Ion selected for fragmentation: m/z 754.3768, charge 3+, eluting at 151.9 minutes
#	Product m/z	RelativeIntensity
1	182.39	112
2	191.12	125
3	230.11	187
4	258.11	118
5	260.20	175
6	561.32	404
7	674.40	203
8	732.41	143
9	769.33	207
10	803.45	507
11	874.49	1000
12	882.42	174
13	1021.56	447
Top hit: LGAGPEDEITQEFAELDSVIK
ID confidence: 90%
Modified residues: none
Formula: C99H157N23O37
Calculated monoisotopic mass: 2260.1111 Da
Precursor error: -1.1 ppm
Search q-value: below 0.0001
From protein: Uncharacterized protein (CHLRE_02g103050v5, A0A2K3E2E5)
Position in protein: 353-373
Measured neutral mass: 2260.109 Da
Residues whose order the peaks leave open: L1-E8, T10-E12, D17-V19, I20-K21
Assignments: 230.11: internal-TQ | 258.11: internal-QE | 260.20: y2 | 561.32: y5 | 674.40: y6 | 769.33: b8 | 803.45: y7 | 874.49: y8 | 882.42: b9 | 1021.56: y9

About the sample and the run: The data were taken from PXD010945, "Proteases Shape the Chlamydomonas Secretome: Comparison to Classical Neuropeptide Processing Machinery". Organism of origin: Chlamydomonas reinhardtii. Sample conditions: material: soluble secretome of mating gametes; extract: SDS-PAGE gel slice, tryptic digest. Proteins were subjected to digestion with trypsin. Acquired on Orbitrap Fusion.